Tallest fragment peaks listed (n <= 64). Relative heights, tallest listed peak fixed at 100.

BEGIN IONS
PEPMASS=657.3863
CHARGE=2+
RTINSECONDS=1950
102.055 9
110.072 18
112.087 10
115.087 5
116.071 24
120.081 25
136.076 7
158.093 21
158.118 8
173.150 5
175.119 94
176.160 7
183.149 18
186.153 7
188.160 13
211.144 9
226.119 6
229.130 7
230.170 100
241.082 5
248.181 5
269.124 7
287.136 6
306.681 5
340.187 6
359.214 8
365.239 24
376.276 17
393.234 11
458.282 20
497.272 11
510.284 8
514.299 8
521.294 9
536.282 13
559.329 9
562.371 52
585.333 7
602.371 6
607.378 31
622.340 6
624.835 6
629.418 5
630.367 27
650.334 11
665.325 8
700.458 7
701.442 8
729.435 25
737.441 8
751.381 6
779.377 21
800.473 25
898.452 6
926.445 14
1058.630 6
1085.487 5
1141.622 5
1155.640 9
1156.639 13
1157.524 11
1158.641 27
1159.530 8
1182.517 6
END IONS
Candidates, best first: {"(tmt)-K(succ)TAVAPIER": 0.90}
Calculated monoisotopic mass: 1312.7554 Da; Backbone bonds with an ion: 6 of 8; Precursor neutral mass: 1312.758 Da; Order not fixed by the main ion series: P6-E8
Interpreted peaks: 102.055 is Imm-E, 112.087 is Imm-R-NH3, 158.093 is y1-NH3, 175.119 is y1, 230.170 is intact tag, 287.136 is y2-NH3, 340.187 is PIE internal, 458.282 is b1, 497.272 is y4-NH3, 514.299 is y4, 559.329 is b2, 585.333 is y5, 602.371 is a3, 630.367 is b3, 701.442 is a4, 729.435 is b4, 800.473 is b5

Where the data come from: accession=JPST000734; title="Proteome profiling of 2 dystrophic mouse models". The origin of the sample is Mus musculus. The sample: strain: C57BL/6 background; material: tibialis anterior muscle; health: mixed: healthy and Duchenne muscular dystrophy models; time: 80 weeks of age; multiplexed genotypes: wild type, mdx, mdx52 (3 mice each); fraction: IEF fraction 49. Proteins were subjected to digestion with trypsin. These are HCD spectra acquired on Q Exactive.